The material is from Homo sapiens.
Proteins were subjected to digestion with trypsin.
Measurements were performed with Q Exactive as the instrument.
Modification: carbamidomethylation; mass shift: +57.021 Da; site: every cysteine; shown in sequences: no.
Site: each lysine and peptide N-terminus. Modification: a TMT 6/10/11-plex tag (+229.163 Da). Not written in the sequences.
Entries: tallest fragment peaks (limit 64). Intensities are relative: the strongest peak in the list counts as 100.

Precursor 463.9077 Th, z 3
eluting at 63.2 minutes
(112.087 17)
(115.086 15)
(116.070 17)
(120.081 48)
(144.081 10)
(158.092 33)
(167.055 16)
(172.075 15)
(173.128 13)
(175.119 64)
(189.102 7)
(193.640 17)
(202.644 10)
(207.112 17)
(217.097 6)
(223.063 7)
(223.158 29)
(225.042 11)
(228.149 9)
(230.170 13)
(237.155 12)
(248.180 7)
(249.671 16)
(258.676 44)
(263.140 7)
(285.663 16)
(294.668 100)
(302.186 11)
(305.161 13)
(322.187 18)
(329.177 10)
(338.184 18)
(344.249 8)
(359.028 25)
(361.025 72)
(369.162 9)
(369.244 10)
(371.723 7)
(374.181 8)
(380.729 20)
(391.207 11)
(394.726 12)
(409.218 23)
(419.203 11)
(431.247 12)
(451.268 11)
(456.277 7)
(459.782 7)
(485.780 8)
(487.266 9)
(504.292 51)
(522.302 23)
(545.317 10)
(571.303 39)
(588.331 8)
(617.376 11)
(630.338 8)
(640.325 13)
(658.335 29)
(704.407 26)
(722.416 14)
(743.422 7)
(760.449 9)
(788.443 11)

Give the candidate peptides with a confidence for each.
RSDSLLS[Phospho]FR
Confidence in the match: very high

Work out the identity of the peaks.
175.12 = y1+ | 322.19 = y2+ | 193.64 = b1++ | 237.16 = b2++ | 588.33 = b3+ | 294.67 = b3++ | 338.18 = b4++ | 788.44 = b5+ | 394.73 = b5++ | 451.27 = b6++ | 158.09 = y1-NH3+ | 305.16 = y2-NH3+ | 391.21 = y3-H3PO4+ | 504.29 = y4-H3PO4+ | 617.38 = y5-H3PO4+ | 704.41 = y6-H3PO4+ | 456.28 = b2-NH3+ | 228.15 = b2-H2O++ | 571.30 = b3-NH3+ | 285.66 = b3-H2O++ | 658.34 = b4-NH3+ | 329.18 = b4-H2O++ | 485.78 = b7-H3PO4++ | 760.45 = a5+ | 431.25 = precursor-H3PO4+++ | 112.09 = immonium R-NH3 | 120.08 = immonium F | 230.17 = whole tag